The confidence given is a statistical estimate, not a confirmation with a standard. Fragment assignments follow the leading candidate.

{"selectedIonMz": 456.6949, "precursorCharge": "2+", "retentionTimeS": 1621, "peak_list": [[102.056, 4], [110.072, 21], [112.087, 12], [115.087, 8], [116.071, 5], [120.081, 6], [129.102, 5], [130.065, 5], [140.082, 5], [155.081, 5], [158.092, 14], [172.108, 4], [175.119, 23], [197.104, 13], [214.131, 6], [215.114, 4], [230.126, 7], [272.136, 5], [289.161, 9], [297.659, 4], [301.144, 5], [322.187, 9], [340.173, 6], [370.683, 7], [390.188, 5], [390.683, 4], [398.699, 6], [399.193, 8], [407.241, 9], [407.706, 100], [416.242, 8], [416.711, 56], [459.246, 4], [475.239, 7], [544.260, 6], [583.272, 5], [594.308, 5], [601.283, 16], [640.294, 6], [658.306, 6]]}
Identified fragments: [(112.087, "immonium R-NH3"), (158.092, "y1-NH3"), (175.119, "y1"), (197.104, "b2-NH3"), (214.131, "b2"), (215.114, "y2-NH3"), (272.136, "y3-NH3"), (289.161, "y3"), (301.144, "y6-H3PO4^2"), (340.173, "b4-H3PO4"), (407.706, "p-H3PO4^2"), (475.239, "y4"), (544.260, "y5-H3PO4"), (583.272, "b6-H3PO4"), (601.283, "y6-H3PO4"), (640.294, "b7-H3PO4")]
Match: GRGS(+79.97)WGGR
Confidence: 0.99
Modified residues: phosphorylation on S4
Precursor error: -1.2 ppm
Intensity explained: 54%
Stretches of unproven order: G1-R2, G3-S4

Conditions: The sample under study is from Homo sapiens. Sample details: health: multiple myeloma; strain: AMO-1; extract: phosphopeptide enrichment (Fe3+-IMAC). Enzymatic digestion was performed using trypsin. Tandem mass spectra were obtained on Q Exactive Plus by means of HCD fragmentation.